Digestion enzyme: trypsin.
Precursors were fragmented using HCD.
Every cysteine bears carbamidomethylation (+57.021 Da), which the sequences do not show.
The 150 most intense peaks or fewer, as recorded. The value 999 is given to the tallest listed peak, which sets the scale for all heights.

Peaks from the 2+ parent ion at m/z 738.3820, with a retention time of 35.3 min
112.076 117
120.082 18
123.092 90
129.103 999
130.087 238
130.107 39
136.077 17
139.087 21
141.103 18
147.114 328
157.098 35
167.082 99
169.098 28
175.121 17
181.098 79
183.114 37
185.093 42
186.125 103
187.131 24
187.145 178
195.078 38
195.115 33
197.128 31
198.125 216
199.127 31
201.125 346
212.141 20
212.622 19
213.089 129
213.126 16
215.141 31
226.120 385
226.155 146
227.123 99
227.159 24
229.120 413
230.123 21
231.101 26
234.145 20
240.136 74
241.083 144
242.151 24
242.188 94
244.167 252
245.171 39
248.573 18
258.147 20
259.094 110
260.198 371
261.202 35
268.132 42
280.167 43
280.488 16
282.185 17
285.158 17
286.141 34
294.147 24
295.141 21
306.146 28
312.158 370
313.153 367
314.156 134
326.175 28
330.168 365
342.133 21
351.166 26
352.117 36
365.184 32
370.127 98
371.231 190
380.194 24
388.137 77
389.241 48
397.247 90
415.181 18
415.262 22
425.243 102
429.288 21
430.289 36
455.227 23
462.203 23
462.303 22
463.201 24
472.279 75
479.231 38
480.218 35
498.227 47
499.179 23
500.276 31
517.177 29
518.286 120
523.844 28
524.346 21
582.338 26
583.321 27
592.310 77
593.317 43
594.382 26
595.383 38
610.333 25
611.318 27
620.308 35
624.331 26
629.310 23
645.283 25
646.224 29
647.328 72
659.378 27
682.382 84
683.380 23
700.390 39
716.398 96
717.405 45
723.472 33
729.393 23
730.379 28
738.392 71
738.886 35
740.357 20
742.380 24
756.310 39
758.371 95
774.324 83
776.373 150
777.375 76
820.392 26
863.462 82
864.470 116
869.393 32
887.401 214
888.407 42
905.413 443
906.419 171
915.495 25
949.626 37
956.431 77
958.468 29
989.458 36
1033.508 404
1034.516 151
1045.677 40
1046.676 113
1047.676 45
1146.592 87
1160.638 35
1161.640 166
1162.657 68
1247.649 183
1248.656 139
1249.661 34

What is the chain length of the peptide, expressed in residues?
The peptide has 12 residues.

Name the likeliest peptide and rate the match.
VETLKEEEEELK
Conf.: firm, 99%

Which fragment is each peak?
y1-H2O: 129.10
y1-NH3: 130.09
y1-H2O 13C: 130.11
y1: 147.11
TL-CO internal: 187.15
TL-H2O internal: 197.13
a2: 201.13
ET-H2O internal: 213.09
TL internal: 215.14
b2: 229.12
b2 13C: 230.12
ET internal: 231.10
KE-H2O internal: 240.14
EE-H2O internal: 241.08
y2-H2O: 242.19
KE internal: 258.15
EE internal: 259.09
y2: 260.20
y2 13C: 261.20
b3-H2O: 312.16
b3: 330.17
EEE-H2O internal: 370.13
y3-H2O: 371.23
EEE internal: 388.14
y3: 389.24
b4-H2O: 425.24
ETLK internal: 472.28
y4-H2O: 500.28
EEEE internal: 517.18
y4: 518.29
y10++: 624.33
y5: 647.33
b6-H2O: 682.38
b6-H2O 13C: 683.38
b6: 700.39
y6: 776.37
y6 13C: 777.38
y7-H2O: 887.40
y7-H2O 13C: 888.41
y7: 905.41
y7 13C: 906.42
y8: 1033.51
y8 13C: 1034.52
y9: 1146.59
y10: 1247.65
y10 13C: 1248.66
y10 13C2: 1249.66